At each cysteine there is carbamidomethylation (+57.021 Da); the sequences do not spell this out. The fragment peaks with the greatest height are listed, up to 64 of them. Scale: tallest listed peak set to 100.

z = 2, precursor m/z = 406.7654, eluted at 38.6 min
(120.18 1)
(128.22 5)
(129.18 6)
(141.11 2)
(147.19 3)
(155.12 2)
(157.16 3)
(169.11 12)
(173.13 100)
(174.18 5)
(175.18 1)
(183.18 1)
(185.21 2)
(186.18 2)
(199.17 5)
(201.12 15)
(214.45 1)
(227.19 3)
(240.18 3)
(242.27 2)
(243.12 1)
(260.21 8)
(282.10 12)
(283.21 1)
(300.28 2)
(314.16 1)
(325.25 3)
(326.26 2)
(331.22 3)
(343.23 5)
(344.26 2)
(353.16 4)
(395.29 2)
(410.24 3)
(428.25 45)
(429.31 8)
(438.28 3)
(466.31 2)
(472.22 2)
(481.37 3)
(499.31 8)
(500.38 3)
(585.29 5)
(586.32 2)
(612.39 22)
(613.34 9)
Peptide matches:
- TVLAPALK | 99%
Modified residues: none
Chemical formula: C38H69N9O10
Matched intensity: 69%
Bond coverage: 6 of 7
Species: Methylorubrum extorquens
Observed mass: 811.516 Da
Peak labels: y(1) at 147.19; y(2) at 260.21; y(3) at 331.22; y(4) at 428.25; y(5) at 499.31; y(6) at 612.39; b(2) at 201.12; y(1)-H2O at 129.18; y(4)-H2O at 410.24; a(2) at 173.13; y(4) isotope at 429.31; y(5) isotope at 500.38; y(6) isotope at 613.34

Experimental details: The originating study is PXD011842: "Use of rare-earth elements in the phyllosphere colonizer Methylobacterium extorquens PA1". Derived from Methylorubrum extorquens PA1. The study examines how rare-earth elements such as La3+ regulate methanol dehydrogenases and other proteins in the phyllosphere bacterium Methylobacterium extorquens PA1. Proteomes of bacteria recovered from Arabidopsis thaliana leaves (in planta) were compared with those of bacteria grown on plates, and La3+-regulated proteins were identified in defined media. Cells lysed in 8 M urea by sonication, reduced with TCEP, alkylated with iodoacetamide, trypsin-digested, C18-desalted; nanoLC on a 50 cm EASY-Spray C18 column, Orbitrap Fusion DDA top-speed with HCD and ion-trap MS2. Sample details: strain: PA1; material: bacterial cells. Peptides were produced with trypsin as the protease. Note that the data were acquired on Orbitrap Fusion with HCD fragmentation. MS2 resolution: low (0.5 m/z tolerance).